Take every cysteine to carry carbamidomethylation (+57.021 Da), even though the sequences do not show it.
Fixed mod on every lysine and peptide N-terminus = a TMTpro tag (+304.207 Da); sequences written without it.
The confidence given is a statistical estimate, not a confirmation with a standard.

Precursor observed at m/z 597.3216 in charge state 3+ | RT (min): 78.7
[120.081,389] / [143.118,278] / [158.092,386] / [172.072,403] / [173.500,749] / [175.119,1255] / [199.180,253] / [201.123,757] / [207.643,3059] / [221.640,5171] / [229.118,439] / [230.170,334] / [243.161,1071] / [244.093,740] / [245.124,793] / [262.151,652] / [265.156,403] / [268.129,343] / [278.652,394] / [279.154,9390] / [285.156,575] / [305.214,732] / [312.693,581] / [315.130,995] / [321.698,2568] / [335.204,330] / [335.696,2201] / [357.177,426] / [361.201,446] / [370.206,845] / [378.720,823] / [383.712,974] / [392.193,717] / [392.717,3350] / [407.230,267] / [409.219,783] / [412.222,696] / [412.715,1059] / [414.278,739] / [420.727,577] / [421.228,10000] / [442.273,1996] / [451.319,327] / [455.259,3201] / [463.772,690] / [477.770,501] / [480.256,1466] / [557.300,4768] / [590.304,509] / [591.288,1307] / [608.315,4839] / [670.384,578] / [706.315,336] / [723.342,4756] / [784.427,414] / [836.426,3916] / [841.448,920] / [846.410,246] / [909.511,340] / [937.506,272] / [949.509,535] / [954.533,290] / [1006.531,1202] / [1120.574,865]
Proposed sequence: HDLNGLIDQAFSR
Confidence in the match: secure, 99%
Lower-ranked matches: none in contention
Molecular formula: C72[13C]7H125N21[15N]2O24; Calculated mass: 1788.9443 Da; Backbone bonds with an ion: 12 of 12; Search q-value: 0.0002; From protein: Threonine synthase-like 2 (Thnsl2, Q5M7T9); Residues: 71-83; Protein's organism: Rattus norvegicus; Measured neutral mass: 1788.943 Da; Order taken from the database: none
Marked peaks: 421.228 (b5++) | 279.154 (b2++) | 221.640 (b1++) | 608.315 (y5) | 557.300 (b2) | 723.342 (y6) | 836.426 (y7) | 392.717 (b4++) | 335.696 (b3++) | 442.273 (b1) | 480.256 (y4) | 591.288 (y5-NH3) | 175.119 (y1) | 1006.531 (y9) | 412.715 (b5-NH3++) | 315.130 (DQA internal) | 383.712 (b4-H2O++) | 841.448 (b5) | 1120.574 (y10) | 245.124 (y2-NH3) | 409.219 (y3) | 201.123 (DL-CO internal) | 244.093 (DQ internal) | 414.278 (a1) | 305.214 (cleaved tag) | 392.193 (y3-NH3) | 412.222 (b5-H2O++) | 262.151 (y2) | 670.384 (b3) | 285.156 (LNG internal) | 949.509 (y8) | 590.304 (y5-H2O) | 477.770 (b6++) | 229.118 (DL internal) | 357.177 (IDQ internal) | 784.427 (b4) | 172.072 (NG internal) | 120.081 (immonium F) | 158.092 (y1-NH3) | 706.315 (y6-NH3) | 954.533 (b6) | 937.506 (b6-NH3)

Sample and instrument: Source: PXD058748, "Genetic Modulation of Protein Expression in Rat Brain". The sample was obtained from Rattus norvegicus. The sample: material: whole brain. Proteins were subjected to digestion with trypsin. Instrument: Orbitrap Fusion (fragmentation by HCD).